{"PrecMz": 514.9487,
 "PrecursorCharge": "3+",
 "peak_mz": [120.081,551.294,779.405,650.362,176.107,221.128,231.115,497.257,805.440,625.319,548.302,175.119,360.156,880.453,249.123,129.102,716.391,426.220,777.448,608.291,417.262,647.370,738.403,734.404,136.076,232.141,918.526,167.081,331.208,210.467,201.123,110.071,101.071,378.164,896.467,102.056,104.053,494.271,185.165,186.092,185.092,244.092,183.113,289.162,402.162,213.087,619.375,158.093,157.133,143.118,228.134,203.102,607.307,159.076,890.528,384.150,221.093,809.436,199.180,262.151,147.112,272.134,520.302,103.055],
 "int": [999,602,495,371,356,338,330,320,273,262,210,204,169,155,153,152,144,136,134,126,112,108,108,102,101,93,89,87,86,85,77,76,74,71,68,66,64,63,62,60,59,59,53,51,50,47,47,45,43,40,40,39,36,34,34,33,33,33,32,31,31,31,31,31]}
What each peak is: {"y1 +R": 175.119, "y2 +N": 289.162, "y3 +H": 426.220, "y4 +A": 497.257, "y5 +Q": 625.319, "y6 +L": 738.403, "y7 +A": 809.436, "y8 +S": 896.467, "b3 +RFI": 417.262, "b4 +M": 548.302, "b5 +V": 647.370, "b6 +S": 734.404, "b7 +A": 805.440, "b8 +L": 918.526, "y1-NH3": 158.093, "y2-NH3": 272.134, "y5-NH3": 608.291, "b6-H2O": 716.391, "a5": 619.375, "a7": 777.448, "a8": 890.528, "internal SA": 159.076, "internal MV": 231.115, "Imm-Q": 101.071, "Imm-M": 104.053, "Imm-H": 110.071, "Imm-F": 120.081}
Call: RFIMVSALQAHNR
Assignment confidence: 99%
Chemical formula: C67H111N23O17S
Mass error: -0.4 ppm
Bond coverage: 10 of 12
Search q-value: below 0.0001
Protein match: Uncharacterized sugar epimerase YhfK (yhfK, O07609)
Position in protein: 107-119
Species: Bacillus subtilis
Measured neutral mass: 1541.824 Da
Order taken from the database: R1-I3

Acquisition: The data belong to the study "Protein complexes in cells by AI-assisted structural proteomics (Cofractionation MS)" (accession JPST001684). Organism: Bacillus subtilis subsp. subtilis str. 168. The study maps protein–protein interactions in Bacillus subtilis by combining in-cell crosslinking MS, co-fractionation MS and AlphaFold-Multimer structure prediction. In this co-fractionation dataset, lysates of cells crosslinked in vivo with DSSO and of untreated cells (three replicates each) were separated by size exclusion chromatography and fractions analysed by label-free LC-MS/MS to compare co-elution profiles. Conditions of this sample: strain: 168. The enzyme used for digestion was trypsin. Measurements were performed with Q Exactive as the instrument.